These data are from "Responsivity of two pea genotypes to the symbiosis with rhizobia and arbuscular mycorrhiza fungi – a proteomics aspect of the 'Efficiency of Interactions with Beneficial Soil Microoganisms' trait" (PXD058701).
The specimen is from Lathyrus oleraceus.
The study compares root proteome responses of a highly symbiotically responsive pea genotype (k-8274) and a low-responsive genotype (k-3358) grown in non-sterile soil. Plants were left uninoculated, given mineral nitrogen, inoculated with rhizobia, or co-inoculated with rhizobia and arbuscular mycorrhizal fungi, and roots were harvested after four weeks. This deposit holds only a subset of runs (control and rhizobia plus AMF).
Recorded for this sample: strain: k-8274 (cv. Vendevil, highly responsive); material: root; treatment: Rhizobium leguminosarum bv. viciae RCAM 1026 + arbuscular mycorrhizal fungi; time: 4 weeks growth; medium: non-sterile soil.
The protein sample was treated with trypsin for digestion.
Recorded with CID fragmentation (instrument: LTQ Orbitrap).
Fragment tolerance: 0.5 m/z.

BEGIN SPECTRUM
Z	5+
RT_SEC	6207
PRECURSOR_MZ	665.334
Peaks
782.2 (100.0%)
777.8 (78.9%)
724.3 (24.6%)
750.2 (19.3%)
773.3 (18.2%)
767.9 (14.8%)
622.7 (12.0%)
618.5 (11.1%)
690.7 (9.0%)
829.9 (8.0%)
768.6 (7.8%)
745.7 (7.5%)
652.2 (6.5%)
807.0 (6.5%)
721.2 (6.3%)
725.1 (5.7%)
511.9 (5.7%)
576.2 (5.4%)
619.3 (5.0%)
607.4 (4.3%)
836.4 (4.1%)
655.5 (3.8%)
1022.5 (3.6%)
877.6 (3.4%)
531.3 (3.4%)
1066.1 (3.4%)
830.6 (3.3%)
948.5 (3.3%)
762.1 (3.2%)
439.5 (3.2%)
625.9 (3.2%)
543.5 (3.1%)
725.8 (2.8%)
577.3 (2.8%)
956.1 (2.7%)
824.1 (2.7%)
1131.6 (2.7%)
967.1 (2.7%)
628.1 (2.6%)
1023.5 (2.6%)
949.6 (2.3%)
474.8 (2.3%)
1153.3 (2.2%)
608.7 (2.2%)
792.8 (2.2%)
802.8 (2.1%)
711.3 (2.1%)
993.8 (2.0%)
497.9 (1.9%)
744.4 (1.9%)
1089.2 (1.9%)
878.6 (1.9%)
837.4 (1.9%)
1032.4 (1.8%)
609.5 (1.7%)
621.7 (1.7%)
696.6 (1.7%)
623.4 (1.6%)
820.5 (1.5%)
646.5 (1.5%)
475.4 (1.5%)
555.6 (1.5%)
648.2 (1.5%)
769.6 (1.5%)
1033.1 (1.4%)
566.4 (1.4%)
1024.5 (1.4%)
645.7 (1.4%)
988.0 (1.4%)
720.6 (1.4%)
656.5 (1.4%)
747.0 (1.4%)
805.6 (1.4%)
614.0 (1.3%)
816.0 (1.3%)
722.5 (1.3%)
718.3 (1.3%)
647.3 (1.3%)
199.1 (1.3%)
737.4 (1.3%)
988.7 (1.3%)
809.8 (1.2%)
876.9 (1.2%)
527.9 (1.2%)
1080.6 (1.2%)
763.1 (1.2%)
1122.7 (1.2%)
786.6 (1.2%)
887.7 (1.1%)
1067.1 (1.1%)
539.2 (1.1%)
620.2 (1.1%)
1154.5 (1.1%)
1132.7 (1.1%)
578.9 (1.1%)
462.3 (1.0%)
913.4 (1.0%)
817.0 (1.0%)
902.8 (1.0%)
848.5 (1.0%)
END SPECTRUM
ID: VVQVDHSAWMTDEEFAREMIAGVNPHIIK
Probability: 0.99
Mods: none
Calculated mass: 3321.6275 Da
Share of listed intensity explained: 22%
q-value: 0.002
Labelled peaks: y5 (607.4), y8 (877.6), y9 (948.5), y9^2 (474.8), y10^2 (531.3), y18^3 (690.7), y19^3 (724.3), y20^3 (767.9), b8 (836.4), b9 (1022.5), b9^2 (511.9), b13^2 (750.2), b18^2 (1066.1), b19^2 (1131.6), b8 iso1 (837.4), y8 iso1 (878.6), y9 iso1 (949.6), b9 iso1 (1023.5)